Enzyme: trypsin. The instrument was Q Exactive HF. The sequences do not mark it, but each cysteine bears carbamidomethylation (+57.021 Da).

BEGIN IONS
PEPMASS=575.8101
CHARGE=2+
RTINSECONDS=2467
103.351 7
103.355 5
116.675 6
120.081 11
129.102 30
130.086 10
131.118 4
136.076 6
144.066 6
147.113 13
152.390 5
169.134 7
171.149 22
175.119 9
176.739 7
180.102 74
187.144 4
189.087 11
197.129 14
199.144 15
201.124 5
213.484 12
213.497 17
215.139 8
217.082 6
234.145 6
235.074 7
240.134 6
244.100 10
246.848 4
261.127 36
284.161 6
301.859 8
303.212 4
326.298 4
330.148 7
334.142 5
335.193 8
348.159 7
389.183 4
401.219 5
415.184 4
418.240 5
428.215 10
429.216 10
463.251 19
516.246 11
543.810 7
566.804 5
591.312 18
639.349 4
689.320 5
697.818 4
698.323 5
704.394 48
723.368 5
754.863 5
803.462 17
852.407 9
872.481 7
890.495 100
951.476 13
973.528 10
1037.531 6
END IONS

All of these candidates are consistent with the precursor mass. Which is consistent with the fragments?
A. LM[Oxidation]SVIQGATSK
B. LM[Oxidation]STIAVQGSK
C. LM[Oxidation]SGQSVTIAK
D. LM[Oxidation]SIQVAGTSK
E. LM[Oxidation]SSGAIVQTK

(A)

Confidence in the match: 99%
Peak labels:
  129.102 y1-H2O
  130.086 y1-NH3
  147.113 y1
  189.087 internal TS
  197.129 b2-CH4SO
  234.145 y2
  235.074 internal M[Oxidation]S
  261.127 b2
  284.161 b3-CH4SO
  330.148 b3-H2O
  334.142 internal M[Oxidation]SV
  335.193 y3
  348.159 b3
  429.216 b4-H2O
  463.251 y5
  543.810 precursor-CH4SO 2+
  566.804 precursor-H2O 2+
  591.312 y6
  704.394 y7
  803.462 y8
  872.481 y9-H2O
  890.495 y9
  973.528 y10-CH4SO
  1037.531 y10